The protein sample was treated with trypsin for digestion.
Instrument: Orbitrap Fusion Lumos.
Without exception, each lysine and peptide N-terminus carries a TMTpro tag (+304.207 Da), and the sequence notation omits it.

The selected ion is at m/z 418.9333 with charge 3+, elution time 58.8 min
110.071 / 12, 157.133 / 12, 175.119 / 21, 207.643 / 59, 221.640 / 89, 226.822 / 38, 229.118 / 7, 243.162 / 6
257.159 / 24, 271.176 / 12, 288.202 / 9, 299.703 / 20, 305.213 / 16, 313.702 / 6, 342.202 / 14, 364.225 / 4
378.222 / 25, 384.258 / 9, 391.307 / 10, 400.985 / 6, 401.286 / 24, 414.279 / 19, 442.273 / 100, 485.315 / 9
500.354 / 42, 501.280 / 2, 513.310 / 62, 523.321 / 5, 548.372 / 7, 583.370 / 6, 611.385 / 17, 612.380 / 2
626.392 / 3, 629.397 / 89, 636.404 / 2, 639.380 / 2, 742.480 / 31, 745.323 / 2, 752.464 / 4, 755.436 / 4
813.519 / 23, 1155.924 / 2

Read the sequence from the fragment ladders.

With m/z 418.9333 and charge 3+, the precursor has a neutral mass of 1253.778 Da.

y series | from C-terminus | start H2O + H+ (19.018):
y1 175.119: +156.101 = R
y2 288.202: +113.083 = L/I
y3 401.286: +113.084 = L/I
y4 500.354: +99.068 = V
y5 629.397: +129.043 = E
y6 742.480: +113.083 = L/I
y7 813.519: +71.039 = A
The whole peptide (MH+) lies 441.27 above the last y ion, matching H with the terminal +304.21

b series read N-terminus first; origin at a proton (1.007):
b1 442.273: +441.266 = H with the terminal +304.21
b2 513.310: +71.037 = A
b3 626.392: +113.082 = L/I
b4 755.436: +129.044 = E

Assigned peptide HAIEVLIR, theoretical mass 1253.778 Da. These steps cannot tell L from I.

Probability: 0.99
Peak labels:
  110.07 imm(H)
  175.12 y_1
  221.64 b_1^2
  229.12 int. EV
  257.16 b_2^2
  271.18 y_2-NH3
  288.20 y_2
  305.21 intact tag
  313.70 b_3^2
  342.20 int. IEV
  378.22 b_4^2
  384.26 y_3-NH3
  401.29 y_3
  414.28 a_1
  442.27 b_1
  485.32 a_2
  500.35 y_4
  513.31 b_2
  611.39 y_5-H2O
  626.39 b_3
  629.40 y_5
  742.48 y_6
  755.44 b_4
  813.52 y_7